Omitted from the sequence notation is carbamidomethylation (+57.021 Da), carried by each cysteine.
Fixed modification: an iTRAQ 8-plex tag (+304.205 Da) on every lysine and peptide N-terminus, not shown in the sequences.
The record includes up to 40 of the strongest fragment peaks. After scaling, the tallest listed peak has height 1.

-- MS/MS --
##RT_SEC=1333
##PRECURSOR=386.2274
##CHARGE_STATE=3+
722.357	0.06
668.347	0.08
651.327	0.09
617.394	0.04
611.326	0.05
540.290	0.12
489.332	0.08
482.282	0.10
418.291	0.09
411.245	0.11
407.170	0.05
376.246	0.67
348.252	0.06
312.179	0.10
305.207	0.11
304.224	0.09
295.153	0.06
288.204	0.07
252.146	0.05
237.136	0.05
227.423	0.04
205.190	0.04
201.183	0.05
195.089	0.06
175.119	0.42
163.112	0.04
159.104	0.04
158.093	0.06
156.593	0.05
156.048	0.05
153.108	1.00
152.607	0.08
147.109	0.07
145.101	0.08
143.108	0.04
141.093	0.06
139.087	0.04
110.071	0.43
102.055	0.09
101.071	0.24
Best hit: ALQEVHR (very strong, 98%)
PTMs: only the fixed ones | Theoretical neutral mass: 1155.6667 Da | Precursor mass error: -5.5 ppm | Explained intensity: 54% | Cleavages seen: 6 of 6 | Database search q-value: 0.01 | Measured neutral mass: 1155.660 Da | Order not fixed by the main ion series: none
Annotation: 101.07 = Q immonium; 102.06 = E immonium; 110.07 = H immonium; 156.59 = y2++; 158.09 = y1-NH3+; 175.12 = y1+; 237.14 = int(VH); 295.15 = y2-NH3+; 312.18 = y2+; 348.25 = a1+; 376.25 = b1+; 411.25 = y3+; 489.33 = b2+; 540.29 = y4+; 617.39 = b3+; 651.33 = y5-NH3+; 668.35 = y5+

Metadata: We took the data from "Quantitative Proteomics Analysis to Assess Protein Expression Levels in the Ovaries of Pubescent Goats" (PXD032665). Species of origin: Capra hircus. Experimental condition: strain: Anhui white goat; material: ovary; itraq mix: prepubertal and pubertal ovaries. Protein cleavage by trypsin. Measured on Q Exactive HF.